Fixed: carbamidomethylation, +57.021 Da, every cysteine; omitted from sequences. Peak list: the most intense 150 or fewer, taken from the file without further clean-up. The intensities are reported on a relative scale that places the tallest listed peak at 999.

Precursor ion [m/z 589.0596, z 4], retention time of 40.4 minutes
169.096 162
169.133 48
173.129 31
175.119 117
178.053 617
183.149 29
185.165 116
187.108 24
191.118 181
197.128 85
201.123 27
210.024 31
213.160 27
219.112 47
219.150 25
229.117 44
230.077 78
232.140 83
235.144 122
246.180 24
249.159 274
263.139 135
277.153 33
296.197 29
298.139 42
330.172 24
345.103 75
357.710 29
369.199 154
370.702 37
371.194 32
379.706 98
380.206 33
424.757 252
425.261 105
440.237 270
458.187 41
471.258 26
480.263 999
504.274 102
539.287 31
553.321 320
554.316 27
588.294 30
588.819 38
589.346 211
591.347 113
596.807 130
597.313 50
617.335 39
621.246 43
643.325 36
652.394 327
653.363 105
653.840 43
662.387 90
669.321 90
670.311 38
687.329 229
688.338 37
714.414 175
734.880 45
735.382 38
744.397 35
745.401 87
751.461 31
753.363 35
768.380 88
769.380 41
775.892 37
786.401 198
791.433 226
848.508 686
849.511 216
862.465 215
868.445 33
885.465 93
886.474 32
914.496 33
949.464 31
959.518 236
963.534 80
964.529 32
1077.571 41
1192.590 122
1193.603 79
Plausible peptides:
1. IDKDNTVVYIDNDPVVLAHGR (near certain, 99%)
Formula: C103H165N29O34
Monoisotopic mass: 2352.2074 Da
Mass error: +0.8 ppm
Bond coverage: 15 of 20
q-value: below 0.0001
Protein match: S-adenosyl methyltransferase (RAM_29985, A0A9R0P193)
Protein positions: 102-122
Taxon: Amycolatopsis mediterranei
Annotation: PV-CO internal (169.133), y1 (175.119), VL-CO internal (185.165), PV internal (197.128), a2 (201.123), VL internal (213.160), b2 (229.117), DN internal (230.077), y2 (232.140), VY-CO internal (235.144), YI-CO internal (249.159), VY internal (263.139), YI internal (277.153), PVV internal (296.197), DND internal (345.103), y3 (369.199), y8(2+) (424.757), y8(2+)+i (425.261), y4 (440.237), IDND internal (458.187), y10(2+) (539.287), y5 (553.321), y11(2+) (596.807), y11(2+)+i (597.313), y6 (652.394), b6-H2O (669.321), b6-NH3 (670.311), b6 (687.329), b6+i (688.338), y13(2+) (734.880), y13(2+)+i (735.382), y7 (751.461), b13(2+) (753.363), b7-H2O (768.380), b7-H2O+i (769.380), y14-NH3(2+) (775.892), b7 (786.401), y8 (848.508), y8+i (849.511), b8-NH3 (868.445), b8 (885.465), b8+i (886.474), y9 (963.534), y9+i (964.529), y10 (1077.571), y11 (1192.590), y11+i (1193.603)

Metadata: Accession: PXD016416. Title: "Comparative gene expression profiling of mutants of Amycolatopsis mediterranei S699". The sample derives from Amycolatopsis mediterranei S699. Experimental condition: material: cells. The peptides come from proteins digested with trypsin. Spectrometer: Q Exactive.